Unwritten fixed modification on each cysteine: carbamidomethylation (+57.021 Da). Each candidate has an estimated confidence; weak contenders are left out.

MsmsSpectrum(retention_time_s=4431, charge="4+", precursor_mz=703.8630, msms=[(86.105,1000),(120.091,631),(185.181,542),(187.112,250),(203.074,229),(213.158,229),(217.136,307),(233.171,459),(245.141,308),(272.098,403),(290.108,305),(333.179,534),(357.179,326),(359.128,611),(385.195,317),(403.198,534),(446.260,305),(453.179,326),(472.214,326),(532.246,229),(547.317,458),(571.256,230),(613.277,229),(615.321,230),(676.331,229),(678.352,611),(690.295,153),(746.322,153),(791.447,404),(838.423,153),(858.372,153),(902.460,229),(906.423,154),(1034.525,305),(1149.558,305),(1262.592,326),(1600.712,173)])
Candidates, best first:
* LVSSDFISSPFSAIVIDDQIMTIGEK | 60%
* LVSSDFISSPFSAVIIDDQIMTIGEK | 30%
Another sequence also explains some of the peaks.
Observed mass: 2811.423 Da
Assignments (first sequence): 213.158 b(2), 333.179 y(3), 357.179 int(DQI), 403.198 int(PFSA), 446.260 y(4), 547.317 y(5), 678.352 y(6), 791.447 y(7), 902.460 y(8)-NH3, 1034.525 y(9), 1149.558 y(10)

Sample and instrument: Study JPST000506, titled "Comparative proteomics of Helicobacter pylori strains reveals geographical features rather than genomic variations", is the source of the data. Enzymatic digestion was performed using trypsin.